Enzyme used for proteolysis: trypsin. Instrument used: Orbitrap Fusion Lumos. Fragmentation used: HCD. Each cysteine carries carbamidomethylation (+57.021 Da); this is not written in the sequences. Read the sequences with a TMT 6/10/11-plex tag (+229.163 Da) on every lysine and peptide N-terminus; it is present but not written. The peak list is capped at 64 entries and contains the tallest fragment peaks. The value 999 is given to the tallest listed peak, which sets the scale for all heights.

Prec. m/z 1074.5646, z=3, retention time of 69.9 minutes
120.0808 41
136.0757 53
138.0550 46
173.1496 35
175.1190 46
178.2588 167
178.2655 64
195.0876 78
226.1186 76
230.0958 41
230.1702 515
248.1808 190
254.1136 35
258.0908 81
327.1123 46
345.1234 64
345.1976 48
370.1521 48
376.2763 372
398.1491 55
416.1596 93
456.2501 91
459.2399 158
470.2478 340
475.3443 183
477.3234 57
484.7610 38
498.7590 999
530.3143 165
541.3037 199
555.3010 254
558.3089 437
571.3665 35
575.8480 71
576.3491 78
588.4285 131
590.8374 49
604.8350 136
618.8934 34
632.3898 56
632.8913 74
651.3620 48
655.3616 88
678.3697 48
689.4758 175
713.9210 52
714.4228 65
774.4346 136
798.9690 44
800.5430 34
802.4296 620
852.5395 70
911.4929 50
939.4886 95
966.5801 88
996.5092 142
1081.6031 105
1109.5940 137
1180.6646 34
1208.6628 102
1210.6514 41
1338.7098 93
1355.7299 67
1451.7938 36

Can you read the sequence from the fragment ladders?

Taking the precursor at m/z 1074.5646 with its charge of 3+, we get a neutral mass of 3220.672 Da.

y ions: C-terminus first, starting mass water plus a proton (19.018):
y1 376.2763: +357.2585 = K(+229.16)
y2 475.3443: +99.0680 = V
y3 588.4285: +113.0842 = L/I
y4 689.4758: +101.0473 = T
y5 852.5395: +163.0637 = Y
y6 966.5801: +114.0406 = N
y7 1081.6031: +115.0230 = D
y8 1210.6514: +129.0483 = E
y 1338.7098: +128.0584 = tentatively Q, or A + G, order unknown
y 1451.7938: +113.0840 = L/I
Delta (MH+ - last y): 1769.89 = a gap, not read here

b-ion series, N-terminus onward, starting at 1.007 (a proton):
b1 345.1976: +344.1903 = D with the terminal +229.16
b2 459.2399: +114.0423 = N
b3 558.3089: +99.0690 = V
b4 655.3616: +97.0527 = P
b5 802.4296: +147.0680 = F
b6 939.4886: +137.0590 = H
b7 996.5092: +57.0206 = G
b8 1109.5940: +113.0848 = L/I
b9 1208.6628: +99.0688 = V
b10 1355.7299: +147.0671 = F

Across the two ladders, b 1355.7299 to the complement of y 1451.7938: 415.16 = a gap, not read here

Putting the steps together: DNVPFHGLVF{415.16}L{128.0584}EDNYTLVK. This is not a full sequence. Read L as L or I.

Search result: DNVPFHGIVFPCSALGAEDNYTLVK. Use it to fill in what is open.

415.16 Da is PC[Carbamidomethyl]SA, whose residues add up to 415.153.
128.0584 Da is GA, whose residues add up to 128.059.
The whole peptide comes to 3220.663 Da, against 3220.672 measured.

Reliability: firm, 99%
Peaks accounted for: immonium F = 120.0808 | immonium Y = 136.0757 | internal HG = 195.0876 | internal PC-CO = 230.0958 | intact tag = 230.1702 | internal PC = 258.0908 | internal PCS-H2O = 327.1123 | internal PCS = 345.1234 | b1+ = 345.1976 | y1+ = 376.2763 | internal PCSA = 416.1596 | b2+ = 459.2399 | b6++ = 470.2478 | y2+ = 475.3443 | b7++ = 498.7590 | a3+ = 530.3143 | y7++ = 541.3037 | b8++ = 555.3010 | b3+ = 558.3089 | y3+ = 588.4285 | b9++ = 604.8350 | internal PFHGIV = 651.3620 | b4+ = 655.3616 | b10++ = 678.3697 | y4+ = 689.4758 | a5+ = 774.4346 | b5+ = 802.4296 | y5+ = 852.5395 | a6+ = 911.4929 | b6+ = 939.4886 | y6+ = 966.5801 | b7+ = 996.5092 | y7+ = 1081.6031 | b8+ = 1109.5940 | a9+ = 1180.6646 | b9+ = 1208.6628 | y8+ = 1210.6514 | y10+ = 1338.7098 | b10+ = 1355.7299 | y11+ = 1451.7938